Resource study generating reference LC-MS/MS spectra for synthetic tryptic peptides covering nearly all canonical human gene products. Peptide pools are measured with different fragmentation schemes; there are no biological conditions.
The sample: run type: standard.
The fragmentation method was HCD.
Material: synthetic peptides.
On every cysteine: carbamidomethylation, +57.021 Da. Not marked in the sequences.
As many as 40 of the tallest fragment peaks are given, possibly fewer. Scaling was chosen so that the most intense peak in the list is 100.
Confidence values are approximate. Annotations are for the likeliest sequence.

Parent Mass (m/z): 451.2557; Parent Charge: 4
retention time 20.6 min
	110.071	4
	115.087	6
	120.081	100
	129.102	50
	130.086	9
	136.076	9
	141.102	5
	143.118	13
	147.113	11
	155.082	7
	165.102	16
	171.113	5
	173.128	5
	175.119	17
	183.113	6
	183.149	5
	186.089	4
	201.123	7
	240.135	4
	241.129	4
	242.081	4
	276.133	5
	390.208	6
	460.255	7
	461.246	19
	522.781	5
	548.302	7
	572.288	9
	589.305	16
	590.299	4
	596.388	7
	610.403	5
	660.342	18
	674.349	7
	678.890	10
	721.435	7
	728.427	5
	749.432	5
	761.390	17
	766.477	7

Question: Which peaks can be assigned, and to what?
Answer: 120.081: Imm-F, 143.118: AV-CO internal, 171.113: AV internal, 173.128: VT-CO internal, 175.119: y1, 183.113: VT-H2O internal, 201.123: VT internal, 276.133: b2, 390.208: y3, 461.246: y4, 589.305: y5, 660.342: y6, 678.890: y12++, 728.427: y13++, 761.390: y7

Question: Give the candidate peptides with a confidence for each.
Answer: FQAVTRPIKTAQANTR
ID confidence: 99%
Runners-up: none in contention